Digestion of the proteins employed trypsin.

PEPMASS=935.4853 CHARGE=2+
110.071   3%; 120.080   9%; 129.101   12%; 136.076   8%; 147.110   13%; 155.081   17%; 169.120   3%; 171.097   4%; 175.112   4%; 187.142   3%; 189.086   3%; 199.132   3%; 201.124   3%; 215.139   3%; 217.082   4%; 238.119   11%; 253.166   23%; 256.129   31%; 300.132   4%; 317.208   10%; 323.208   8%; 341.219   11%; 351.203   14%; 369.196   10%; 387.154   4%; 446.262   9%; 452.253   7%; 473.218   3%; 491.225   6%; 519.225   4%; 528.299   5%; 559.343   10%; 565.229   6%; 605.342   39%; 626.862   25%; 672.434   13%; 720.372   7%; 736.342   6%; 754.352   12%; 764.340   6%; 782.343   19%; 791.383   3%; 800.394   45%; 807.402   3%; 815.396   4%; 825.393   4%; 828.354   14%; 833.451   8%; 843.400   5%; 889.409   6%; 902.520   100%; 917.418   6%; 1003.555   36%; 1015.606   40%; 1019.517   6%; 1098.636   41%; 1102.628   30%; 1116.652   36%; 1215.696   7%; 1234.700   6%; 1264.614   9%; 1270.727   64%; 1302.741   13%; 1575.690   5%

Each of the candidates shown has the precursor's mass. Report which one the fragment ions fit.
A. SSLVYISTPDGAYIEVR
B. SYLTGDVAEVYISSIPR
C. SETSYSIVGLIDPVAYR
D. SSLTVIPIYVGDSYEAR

C - SETSYSIVGLIDPVAYR. Matched b and y ions stand at 1 for A, 2 for B, 8 for C and 0 for D.

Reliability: confident, 99%
Ion assignments:
605.342  y5
720.372  y6
833.451  y7
1003.555  y9
1102.628  y10
1215.696  y11
1302.741  y12
217.082  b2
387.154  b4-H2O
1019.517  b10-H2O
189.086  a2
136.076  immonium Y